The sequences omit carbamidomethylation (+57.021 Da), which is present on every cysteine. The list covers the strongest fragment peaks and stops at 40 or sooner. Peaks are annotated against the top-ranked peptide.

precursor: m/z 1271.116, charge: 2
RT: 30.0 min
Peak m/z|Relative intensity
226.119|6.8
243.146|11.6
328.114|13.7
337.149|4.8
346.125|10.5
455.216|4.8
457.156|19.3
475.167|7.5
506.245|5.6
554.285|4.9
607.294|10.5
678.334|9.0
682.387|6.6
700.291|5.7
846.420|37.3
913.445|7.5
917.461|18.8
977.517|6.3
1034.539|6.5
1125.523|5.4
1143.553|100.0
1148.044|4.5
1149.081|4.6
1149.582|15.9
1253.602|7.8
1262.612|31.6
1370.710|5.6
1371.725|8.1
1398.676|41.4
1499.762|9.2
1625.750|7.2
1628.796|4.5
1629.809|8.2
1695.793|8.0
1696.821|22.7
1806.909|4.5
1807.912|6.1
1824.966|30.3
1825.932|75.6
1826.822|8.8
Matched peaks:
mz,ion
1143.553,y11
1398.676,b12
846.420,y8
1262.612,precursor-NH3++
457.156,b4-H2O
917.461,y9
328.114,b3-H2O
243.146,int NK
346.125,b3
607.294,y5
1499.762,y14
678.334,y6
1629.809,y15 isotope
1371.725,y13 isotope
1695.793,b15
475.167,b4
1807.912,y17-NH3
506.245,y4
1370.710,y13
554.285,int PVEEV
455.216,int PVEE
1149.081,y21++
1628.796,y15
1806.909,y17-H2O
Call: [+42.0106]-SDTENKPVEEVKPEAPAATEETK (secure, 99%)
Modified residues: acetylation on the N-terminus
Calculated mass: 2540.2130 Da
Bond coverage: 12 of 22
From protein: RanBD1 domain-containing protein (SMACR_01879, A0A8S8ZYP0)
Observed mass: 2540.217 Da
Order taken from the database: S1-D2, N5-V8, V11-K12, P13-E14, P16-A17, E20-K23

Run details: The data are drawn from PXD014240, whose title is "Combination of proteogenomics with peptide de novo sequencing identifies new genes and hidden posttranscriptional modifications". Sample from Sordaria macrospora. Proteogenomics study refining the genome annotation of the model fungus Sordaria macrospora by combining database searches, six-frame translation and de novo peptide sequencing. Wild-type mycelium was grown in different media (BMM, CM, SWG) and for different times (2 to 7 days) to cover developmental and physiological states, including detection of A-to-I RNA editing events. Sample conditions: strain: R19027 (wild type); genotype: wild type; genome: PRJNA391581; material: mycelium; time: 7 days; medium: BMM liquid medium; method: trypsin digestion, pH 8. Digestion of the proteins employed trypsin.